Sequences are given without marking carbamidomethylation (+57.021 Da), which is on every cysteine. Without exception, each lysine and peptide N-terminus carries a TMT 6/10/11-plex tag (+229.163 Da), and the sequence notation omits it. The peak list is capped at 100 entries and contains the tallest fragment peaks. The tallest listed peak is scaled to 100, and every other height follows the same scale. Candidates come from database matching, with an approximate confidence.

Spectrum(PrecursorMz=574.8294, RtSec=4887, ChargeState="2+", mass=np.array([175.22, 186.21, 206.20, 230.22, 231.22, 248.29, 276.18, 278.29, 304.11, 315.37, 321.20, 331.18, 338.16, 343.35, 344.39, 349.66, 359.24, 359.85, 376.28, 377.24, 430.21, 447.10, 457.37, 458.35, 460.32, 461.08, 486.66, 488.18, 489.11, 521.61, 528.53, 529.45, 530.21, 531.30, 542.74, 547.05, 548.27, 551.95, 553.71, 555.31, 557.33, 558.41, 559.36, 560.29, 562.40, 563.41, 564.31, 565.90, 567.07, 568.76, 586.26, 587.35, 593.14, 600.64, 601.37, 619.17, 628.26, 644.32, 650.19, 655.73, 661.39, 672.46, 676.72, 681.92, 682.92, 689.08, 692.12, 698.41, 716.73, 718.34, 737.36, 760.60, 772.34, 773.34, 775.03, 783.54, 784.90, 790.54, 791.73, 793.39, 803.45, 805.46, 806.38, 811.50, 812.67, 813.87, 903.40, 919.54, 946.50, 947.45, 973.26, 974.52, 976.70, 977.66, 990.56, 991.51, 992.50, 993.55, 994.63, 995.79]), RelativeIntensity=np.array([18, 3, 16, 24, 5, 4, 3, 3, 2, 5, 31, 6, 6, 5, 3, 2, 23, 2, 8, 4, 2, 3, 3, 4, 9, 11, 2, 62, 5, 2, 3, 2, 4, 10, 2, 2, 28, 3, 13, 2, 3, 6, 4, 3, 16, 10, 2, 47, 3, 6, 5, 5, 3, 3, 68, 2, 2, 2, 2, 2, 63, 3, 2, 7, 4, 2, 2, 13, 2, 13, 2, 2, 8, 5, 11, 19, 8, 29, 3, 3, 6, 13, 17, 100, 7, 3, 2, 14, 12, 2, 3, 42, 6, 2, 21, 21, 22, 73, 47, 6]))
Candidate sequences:
- EELPIYR (prob. 99%)
Modifications: only the fixed ones; Calculated monoisotopic mass: 1147.6440 Da; Intensity explained: 50%; Backbone bonds with an ion: 6 of 6; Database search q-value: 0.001; Source protein: RNA helicase (PAPYR_216, A0ABQ8UV61); Protein positions: 473-479; Organism: Paratrimastix pyriformis
Fragment matches:
* 175.22 = y1+
* 338.16 = y2+
* 548.27 = y4+
* 661.39 = y5+
* 790.54 = y6+
* 359.24 = b1+
* 488.18 = b2+
* 601.37 = b3+
* 698.41 = b4+
* 811.50 = b5+
* 974.52 = b6+
* 321.20 = y2-NH3+
* 531.30 = y4-NH3+
* 793.39 = b5-H2O+
* 460.32 = a2+
* 783.54 = a5+
* 565.90 = precursor-H2O++
* 489.11 = b2+ isotope
* 791.73 = y6+ isotope
* 812.67 = b5+ isotope

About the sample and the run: Origin (species): Paratrimastix pyriformis. Proteins were subjected to digestion with trypsin. Data were collected with CID fragmentation on Orbitrap Fusion. MS2 resolution: low (0.5 m/z tolerance).